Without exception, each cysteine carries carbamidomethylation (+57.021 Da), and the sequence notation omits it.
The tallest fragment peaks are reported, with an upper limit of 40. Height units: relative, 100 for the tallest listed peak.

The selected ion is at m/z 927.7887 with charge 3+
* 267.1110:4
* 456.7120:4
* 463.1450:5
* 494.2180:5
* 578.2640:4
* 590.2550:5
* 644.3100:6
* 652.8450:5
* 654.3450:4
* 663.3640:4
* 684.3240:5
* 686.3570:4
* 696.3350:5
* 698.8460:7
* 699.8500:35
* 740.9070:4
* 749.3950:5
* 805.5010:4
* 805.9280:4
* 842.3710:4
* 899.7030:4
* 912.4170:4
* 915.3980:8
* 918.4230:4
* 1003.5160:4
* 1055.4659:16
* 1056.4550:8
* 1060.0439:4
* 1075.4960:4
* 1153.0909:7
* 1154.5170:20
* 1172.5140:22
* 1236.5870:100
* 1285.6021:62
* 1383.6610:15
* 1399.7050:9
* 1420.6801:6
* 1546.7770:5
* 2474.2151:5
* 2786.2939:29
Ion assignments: 696.3350 [y6]; 1236.5870 [y11]; 1383.6610 [y12]; 915.3980 [b9]; 1172.5140 [b12]; 1285.6021 [b13]; 1055.4659 [b11-H2O]; 1154.5170 [b12-H2O]
Candidate: MPDSEVAGQASVLIFPDLNTGNNTYK (0.60)
Precursor neutral mass: 2780.344 Da

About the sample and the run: This sample is of Flavobacterium johnsoniae origin. enzyme=trypsin. Spectrometer: timsTOF Pro.